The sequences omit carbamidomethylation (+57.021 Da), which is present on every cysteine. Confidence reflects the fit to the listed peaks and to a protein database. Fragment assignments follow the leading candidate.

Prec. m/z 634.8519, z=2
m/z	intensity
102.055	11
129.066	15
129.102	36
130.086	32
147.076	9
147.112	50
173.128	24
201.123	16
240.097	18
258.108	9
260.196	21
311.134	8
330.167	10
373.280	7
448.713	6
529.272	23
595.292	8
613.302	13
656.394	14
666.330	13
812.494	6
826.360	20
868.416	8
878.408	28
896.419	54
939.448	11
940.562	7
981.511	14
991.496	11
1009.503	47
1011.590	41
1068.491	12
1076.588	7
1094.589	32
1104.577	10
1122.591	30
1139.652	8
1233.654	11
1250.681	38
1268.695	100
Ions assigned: 102.055 -> a(1), 129.102 -> y(1)-H2O, 130.086 -> y(1)-NH3, 147.112 -> y(1), 240.097 -> b(2)-H2O, 258.108 -> b(2), 260.196 -> y(2), 311.134 -> b(3)-H2O, 373.280 -> y(3), 448.713 -> b(8)++, 595.292 -> b(5)-H2O, 613.302 -> b(5), 656.394 -> y(6), 812.494 -> y(7), 878.408 -> b(8)-H2O, 896.419 -> b(8), 940.562 -> y(8), 981.511 -> a(9), 991.496 -> b(9)-H2O, 1009.503 -> b(9), 1011.590 -> y(9), 1094.589 -> a(10), 1104.577 -> b(10)-H2O, 1122.591 -> b(10), 1139.652 -> y(10), 1268.695 -> precursor
Best match: EQAQRPGELLK
P(correct): 99%
Close rivals: none close
Theoretical neutral mass: 1267.6884 Da
Precursor error: +0.6 ppm
Share of listed intensity explained: 74%
Bonds covered: 8 of 10
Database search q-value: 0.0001
From protein: Tyrosine-protein kinase JAK3 (JAK3, P52333)
Location: 176-186
Organism: Homo sapiens
Order taken from the database: P6-E8

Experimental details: In terms of species, the sample is from Homo sapiens. Recorded for this sample: strain: peripheral blood mononuclear cells; material: whole cell lysate; extract: affinity pull-down on immobilised UNC0965 (biotinylated UNC0638). The protease used was trypsin. The mass spectrometer was Q Exactive. The peak lists were processed by MaxQuant, which moves fragments of known charge to their 1+ m/z.